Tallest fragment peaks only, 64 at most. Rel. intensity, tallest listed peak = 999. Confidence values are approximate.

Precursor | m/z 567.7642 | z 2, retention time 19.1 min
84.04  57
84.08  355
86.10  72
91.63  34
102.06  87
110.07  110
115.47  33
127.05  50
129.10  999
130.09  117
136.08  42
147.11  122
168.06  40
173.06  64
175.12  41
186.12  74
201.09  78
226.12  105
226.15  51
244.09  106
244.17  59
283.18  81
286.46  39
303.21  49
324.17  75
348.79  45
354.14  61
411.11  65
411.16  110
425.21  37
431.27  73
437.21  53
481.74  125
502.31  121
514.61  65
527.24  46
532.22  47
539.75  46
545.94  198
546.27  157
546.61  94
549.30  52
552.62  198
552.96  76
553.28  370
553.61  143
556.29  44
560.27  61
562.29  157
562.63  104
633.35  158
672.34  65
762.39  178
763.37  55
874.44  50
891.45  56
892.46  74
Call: GDAEEMAQRK
Confidence: firm
Could also be: nothing close
PTMs: none; Chemical formula: C44H75N15O18S; Precursor mass error: +0.3 ppm; Explained intensity: 44%; Bonds covered: 8 of 9; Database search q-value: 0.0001; Source protein: Band 4.1-like protein 2 (Epb41l2, O70318); Measured neutral mass: 1133.514 Da; Order not fixed by the main ion series: G1-D2
Assignments: imm E-H2O = 84.04, imm K-NH3 = 84.08, imm E = 102.06, y1-H2O = 129.10, y1-NH3 = 130.09, y1 = 147.11, b2 = 173.06, b3 = 244.09, y2 = 303.21, y3 = 431.27, y7-H2O++ = 437.21, y8++ = 481.74, y4 = 502.31, y5 = 633.35, y6 = 762.39, y7 = 891.45

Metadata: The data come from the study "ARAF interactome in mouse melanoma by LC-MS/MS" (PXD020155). Material from Mus musculus was analysed. Experimental condition: strain: NRAS-mutated mouse melanoma cells; material: cultured melanoma cells; medium: HAM F-12 with 10% fetal bovine serum; extract: anti-ARAF immunoprecipitation, on-bead tryptic digest. Protein cleavage by trypsin. The fragmentation method was HCD, and the measurements were made on Q Exactive HF-X.